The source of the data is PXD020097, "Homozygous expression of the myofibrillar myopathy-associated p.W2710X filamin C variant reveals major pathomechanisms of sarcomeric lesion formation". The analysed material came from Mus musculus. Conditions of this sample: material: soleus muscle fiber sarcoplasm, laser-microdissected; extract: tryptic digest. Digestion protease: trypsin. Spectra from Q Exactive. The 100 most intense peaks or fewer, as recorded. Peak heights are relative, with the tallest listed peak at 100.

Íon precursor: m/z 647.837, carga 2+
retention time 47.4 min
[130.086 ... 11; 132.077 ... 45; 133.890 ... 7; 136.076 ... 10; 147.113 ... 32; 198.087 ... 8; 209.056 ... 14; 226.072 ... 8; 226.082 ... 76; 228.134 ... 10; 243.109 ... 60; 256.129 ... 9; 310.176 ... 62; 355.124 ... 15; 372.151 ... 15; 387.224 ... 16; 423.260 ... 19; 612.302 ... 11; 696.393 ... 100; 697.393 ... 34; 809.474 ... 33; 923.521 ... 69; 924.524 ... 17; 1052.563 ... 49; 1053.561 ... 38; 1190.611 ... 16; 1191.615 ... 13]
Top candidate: NQENISSVLYK
Estimated confidence: low, 50%
Other contenders: NQENLSSVLYK, low, 50%
Observed mass: 1293.659 Da
Peak labels (best match): 130.086 -> y1-17 | 136.076 -> immonium Y | 147.113 -> y1 | 226.082 -> b2-17 | 228.134 -> int NI | 243.109 -> b2 | 310.176 -> y2 | 355.124 -> b3-17 | 372.151 -> b3 | 387.224 -> int ISSV | 423.260 -> y3 | 696.393 -> y6 | 697.393 -> y6 isotope | 809.474 -> y7 | 923.521 -> y8 | 924.524 -> y8 isotope | 1052.563 -> y9 | 1053.561 -> y9 isotope